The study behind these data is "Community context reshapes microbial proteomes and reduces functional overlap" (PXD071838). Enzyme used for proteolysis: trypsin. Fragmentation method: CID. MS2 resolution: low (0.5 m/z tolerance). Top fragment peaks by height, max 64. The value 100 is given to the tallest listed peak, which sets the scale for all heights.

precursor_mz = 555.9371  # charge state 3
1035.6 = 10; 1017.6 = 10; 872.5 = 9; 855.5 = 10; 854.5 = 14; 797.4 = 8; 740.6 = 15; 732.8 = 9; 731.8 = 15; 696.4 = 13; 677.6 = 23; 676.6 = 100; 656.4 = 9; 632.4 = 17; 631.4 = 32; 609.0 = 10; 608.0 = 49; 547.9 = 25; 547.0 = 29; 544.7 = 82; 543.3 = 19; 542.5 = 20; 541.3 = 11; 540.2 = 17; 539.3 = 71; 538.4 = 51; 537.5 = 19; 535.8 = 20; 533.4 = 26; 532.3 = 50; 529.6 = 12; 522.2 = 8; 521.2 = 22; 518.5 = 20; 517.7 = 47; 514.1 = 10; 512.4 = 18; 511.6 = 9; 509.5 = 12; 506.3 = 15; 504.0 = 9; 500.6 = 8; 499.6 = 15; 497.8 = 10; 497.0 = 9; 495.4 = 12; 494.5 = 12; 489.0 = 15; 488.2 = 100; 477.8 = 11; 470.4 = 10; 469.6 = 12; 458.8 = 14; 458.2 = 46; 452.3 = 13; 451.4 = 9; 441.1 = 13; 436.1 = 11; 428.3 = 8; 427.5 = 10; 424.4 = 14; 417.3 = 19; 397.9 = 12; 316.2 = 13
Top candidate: DAQHLYGSYVDNKR (prob. 0.99)
PTMs: none
Elemental formula: C72H108N22O24
Calculated monoisotopic mass: 1664.7907 Da
Cleavages seen: 8 of 13
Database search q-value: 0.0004
Source protein: DUF4132 domain-containing protein (SAMN02745229_02635, A0A1M5ZTS7)
Location: 747-760
Protein's organism: Butyrivibrio fibrisolvens
Order taken from the database: L5-S8, N12-R14
What each peak is: y11++ = 676.6, y4 = 532.3, y10++ = 608.0, y13+++ = 517.7, y5 = 631.4, y3 = 417.3, y5 isotope = 632.4, y12++ = 740.6, b4 = 452.3, y6++ = 397.9, b9 = 1035.6, b8 = 872.5